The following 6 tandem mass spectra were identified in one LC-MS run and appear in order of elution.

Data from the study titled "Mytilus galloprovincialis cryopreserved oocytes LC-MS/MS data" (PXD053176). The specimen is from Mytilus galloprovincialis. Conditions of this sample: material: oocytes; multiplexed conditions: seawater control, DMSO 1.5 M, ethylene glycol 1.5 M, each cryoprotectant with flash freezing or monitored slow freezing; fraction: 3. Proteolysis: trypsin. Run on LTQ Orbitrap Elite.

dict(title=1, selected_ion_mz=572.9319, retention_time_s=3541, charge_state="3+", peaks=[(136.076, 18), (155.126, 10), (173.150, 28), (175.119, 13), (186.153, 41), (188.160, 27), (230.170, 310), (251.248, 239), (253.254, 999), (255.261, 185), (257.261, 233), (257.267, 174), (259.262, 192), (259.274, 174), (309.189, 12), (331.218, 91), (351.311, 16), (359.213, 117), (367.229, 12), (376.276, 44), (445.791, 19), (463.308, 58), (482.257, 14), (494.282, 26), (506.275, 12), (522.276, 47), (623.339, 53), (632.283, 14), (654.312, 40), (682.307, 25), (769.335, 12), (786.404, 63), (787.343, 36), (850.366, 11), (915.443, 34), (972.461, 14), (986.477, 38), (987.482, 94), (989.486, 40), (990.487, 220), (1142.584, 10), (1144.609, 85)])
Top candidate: (+229.16)-HDSNSPDNDLMSR
ID confidence: 90%
Calculated mass: 1715.7736 Da | Mass error: +0.2 ppm | Share of listed intensity explained: 10%
Fragment assignments: 175.12: y1, 506.28: y4, 850.37: y7, 367.23: b1, 482.26: b2, 230.17: whole tag

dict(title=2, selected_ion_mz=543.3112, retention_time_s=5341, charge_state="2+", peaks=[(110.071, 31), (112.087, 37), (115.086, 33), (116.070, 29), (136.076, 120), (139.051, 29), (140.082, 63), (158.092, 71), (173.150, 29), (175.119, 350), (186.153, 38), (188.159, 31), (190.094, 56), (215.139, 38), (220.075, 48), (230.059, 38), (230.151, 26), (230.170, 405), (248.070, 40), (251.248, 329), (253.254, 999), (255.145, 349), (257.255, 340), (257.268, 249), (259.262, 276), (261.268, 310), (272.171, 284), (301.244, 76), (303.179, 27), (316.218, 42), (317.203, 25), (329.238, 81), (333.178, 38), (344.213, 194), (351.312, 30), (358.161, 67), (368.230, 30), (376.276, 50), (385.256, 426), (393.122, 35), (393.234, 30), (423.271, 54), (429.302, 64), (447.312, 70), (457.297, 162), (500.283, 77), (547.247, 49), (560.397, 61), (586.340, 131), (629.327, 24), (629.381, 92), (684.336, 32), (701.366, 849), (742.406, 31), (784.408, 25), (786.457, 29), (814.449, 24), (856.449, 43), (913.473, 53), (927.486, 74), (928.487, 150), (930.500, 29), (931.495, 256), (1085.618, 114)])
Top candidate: (+229.16)-NLEDIPR
ID confidence: 99%
Calculated mass: 1084.6080 Da | Mass error: -0.1 ppm | Share of listed intensity explained: 46%
Fragment assignments: 175.12: y1, 272.17: y2, 385.26: y3, 500.28: y4, 629.33: y5, 742.41: y6, 344.21: b1, 457.30: b2, 586.34: b3, 701.37: b4, 814.45: b5, 158.09: y1-NH3, 255.15: y2-NH3, 368.23: y3-NH3, 684.34: b4-NH3, 316.22: a1, 429.30: a2, 786.46: a5, 1085.62: prec, 358.16: internal-LED, 112.09: imm(R-NH3), 230.17: whole tag

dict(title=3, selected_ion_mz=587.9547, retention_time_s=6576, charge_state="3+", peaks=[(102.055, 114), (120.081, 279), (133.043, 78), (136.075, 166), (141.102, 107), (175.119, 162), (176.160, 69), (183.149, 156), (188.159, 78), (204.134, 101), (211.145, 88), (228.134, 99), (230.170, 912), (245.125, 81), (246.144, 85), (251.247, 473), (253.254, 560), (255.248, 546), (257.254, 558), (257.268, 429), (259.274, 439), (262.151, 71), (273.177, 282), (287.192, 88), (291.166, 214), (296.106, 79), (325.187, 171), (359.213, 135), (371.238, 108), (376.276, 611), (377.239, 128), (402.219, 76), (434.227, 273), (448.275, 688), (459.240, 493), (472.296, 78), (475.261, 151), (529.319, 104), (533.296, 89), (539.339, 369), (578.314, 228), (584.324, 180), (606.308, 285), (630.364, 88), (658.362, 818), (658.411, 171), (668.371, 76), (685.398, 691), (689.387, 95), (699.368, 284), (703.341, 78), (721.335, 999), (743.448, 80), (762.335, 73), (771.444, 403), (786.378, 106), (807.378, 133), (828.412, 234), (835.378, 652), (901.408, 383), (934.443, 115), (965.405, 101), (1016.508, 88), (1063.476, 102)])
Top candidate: (+229.16)-DGGFDNVEC(+57.02)YK(+229.16)
ID confidence: 99%
Calculated mass: 1760.8445 Da | Mass error: -1.3 ppm | Share of listed intensity explained: 37%
Fragment assignments: 376.28: y1, 539.34: y2, 699.37: y3, 828.41: y4, 402.22: b2, 459.24: b3, 606.31: b4, 721.34: b5, 835.38: b6, 934.44: b7, 578.31: a4, 807.38: a6, 102.06: imm(E), 120.08: imm(F), 133.04: imm(C(cam)), 136.08: imm(Y), 230.17: whole tag

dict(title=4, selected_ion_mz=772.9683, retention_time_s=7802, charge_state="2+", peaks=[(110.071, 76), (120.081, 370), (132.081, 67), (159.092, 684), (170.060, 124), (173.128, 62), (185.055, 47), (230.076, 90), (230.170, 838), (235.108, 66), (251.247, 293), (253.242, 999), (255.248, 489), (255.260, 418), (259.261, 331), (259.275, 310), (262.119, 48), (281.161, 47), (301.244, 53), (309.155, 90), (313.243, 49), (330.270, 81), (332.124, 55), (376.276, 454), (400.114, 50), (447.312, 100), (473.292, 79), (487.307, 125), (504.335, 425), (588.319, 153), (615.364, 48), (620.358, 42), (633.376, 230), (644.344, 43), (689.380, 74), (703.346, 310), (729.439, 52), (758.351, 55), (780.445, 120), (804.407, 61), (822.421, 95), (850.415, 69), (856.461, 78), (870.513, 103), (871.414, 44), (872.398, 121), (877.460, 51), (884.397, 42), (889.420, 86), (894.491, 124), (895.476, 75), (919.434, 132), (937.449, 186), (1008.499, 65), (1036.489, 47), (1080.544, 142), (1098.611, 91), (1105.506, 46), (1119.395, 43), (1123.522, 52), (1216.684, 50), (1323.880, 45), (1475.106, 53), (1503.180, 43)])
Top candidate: (+229.16)-VGEEILIDAK(+229.16)
ID confidence: 90%
Calculated mass: 1543.9227 Da | Mass error: -0.4 ppm | Share of listed intensity explained: 17%
Fragment assignments: 376.28: y1, 447.31: y2, 644.34: b4, 870.51: b6, 301.24: a1, 487.31: a3, 230.17: whole tag

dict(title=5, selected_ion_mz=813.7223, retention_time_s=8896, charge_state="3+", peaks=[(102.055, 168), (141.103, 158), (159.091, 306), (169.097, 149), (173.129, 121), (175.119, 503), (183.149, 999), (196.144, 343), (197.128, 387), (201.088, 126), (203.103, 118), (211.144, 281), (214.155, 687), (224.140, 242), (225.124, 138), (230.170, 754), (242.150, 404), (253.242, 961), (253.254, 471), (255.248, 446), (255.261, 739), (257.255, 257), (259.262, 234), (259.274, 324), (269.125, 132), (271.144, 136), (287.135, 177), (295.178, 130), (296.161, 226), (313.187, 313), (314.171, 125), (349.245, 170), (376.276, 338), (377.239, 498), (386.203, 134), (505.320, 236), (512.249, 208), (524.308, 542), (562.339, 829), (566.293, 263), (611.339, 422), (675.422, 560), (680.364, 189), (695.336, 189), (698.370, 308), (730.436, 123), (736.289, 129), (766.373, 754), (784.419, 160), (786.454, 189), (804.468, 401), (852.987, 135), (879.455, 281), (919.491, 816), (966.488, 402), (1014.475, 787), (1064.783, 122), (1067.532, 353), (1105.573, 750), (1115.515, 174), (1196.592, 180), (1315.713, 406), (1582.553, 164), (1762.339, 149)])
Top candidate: (+229.16)-FFSSNSDTEQTSLAEYVER
ID confidence: 99%
Calculated mass: 2438.1441 Da | Mass error: +0.4 ppm | Share of listed intensity explained: 34%
Fragment assignments: 175.12: y1, 566.29: y4, 695.34: y5, 766.37: y6, 879.46: y7, 966.49: y8, 1067.53: y9, 377.24: b1, 524.31: b2, 611.34: b3, 698.37: b4, 1014.48: b7, 1115.52: b8, 287.14: y2-NH3, 386.20: y3-NH3, 680.36: b4-H2O, 349.25: a1, 296.16: internal-LAE-H2O, 314.17: internal-LAE, 102.06: imm(E), 230.17: whole tag

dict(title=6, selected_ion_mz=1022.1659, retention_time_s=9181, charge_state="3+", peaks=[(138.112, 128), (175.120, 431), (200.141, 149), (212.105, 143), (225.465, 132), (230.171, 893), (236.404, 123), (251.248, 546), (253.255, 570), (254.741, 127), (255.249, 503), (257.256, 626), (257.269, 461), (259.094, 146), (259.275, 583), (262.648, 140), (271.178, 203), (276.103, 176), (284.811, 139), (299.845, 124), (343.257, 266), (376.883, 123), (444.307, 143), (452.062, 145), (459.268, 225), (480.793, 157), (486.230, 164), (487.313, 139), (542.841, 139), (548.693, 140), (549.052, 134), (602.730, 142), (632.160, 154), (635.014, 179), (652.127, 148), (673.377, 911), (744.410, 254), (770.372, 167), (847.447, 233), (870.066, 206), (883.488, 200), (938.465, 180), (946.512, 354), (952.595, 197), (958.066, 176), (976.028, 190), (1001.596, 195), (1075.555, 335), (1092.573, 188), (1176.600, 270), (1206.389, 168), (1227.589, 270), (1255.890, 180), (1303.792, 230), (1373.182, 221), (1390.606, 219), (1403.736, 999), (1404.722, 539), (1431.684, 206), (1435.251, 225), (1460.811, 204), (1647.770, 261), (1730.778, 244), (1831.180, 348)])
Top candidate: (+229.16)-ITNDAREEEMENNLTEVSGMLGNLR
ID confidence: 90%
Calculated mass: 3063.4804 Da | Mass error: -1.5 ppm | Share of listed intensity explained: 35%
Fragment assignments: 175.12: y1, 459.27: y4, 847.45: y8, 946.51: y9, 1075.56: y10, 1176.60: y11, 1403.74: y13, 343.26: b1, 444.31: b2, 673.38: b4, 744.41: b5, 271.18: y2-NH3, 883.49: b6-NH3, 276.10: internal-SGM, 486.23: internal-AREE, 230.17: whole tag